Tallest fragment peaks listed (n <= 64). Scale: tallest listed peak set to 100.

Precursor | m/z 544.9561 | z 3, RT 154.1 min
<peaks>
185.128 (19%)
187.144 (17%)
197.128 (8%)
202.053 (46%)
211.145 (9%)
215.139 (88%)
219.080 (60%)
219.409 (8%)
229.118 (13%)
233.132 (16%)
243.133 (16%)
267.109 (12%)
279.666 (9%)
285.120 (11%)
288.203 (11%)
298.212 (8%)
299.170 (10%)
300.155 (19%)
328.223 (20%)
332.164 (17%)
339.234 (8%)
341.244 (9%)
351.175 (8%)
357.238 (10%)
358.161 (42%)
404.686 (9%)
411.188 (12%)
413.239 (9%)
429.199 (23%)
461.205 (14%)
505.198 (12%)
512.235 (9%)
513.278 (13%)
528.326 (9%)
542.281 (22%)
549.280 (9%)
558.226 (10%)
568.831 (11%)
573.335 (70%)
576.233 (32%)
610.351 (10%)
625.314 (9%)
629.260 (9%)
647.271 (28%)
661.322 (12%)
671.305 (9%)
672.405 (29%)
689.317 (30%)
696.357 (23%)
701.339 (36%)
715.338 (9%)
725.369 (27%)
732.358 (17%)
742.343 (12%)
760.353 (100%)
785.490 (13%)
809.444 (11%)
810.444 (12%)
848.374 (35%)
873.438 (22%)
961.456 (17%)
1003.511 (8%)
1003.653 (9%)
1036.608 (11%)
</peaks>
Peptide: RLNEMGM(+15.99)LVGEIVR (probable)
Theoretical neutral mass: 1631.8487 Da; Protein: Ferrous iron transport protein A (feoA-1, Q8KBP2); Protein's organism: Chlorobaculum tepidum; Precursor neutral mass: 1631.846 Da
Assigned peaks: y5 at 573.335; y6 at 672.405; y7 at 785.490; y11^2 at 625.314; b4 at 513.278; b6 at 701.339; b6^2 at 351.175; b7 at 848.374; b8 at 961.456

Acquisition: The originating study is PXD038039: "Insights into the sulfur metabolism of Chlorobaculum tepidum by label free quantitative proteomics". The biological material was derived from Chlorobaculum tepidum TLS. Conditions of this sample: material: whole cell lysate; time: 40 hours post incubation. Proteins were proteolysed with trypsin. Method used for fragmentation: HCD.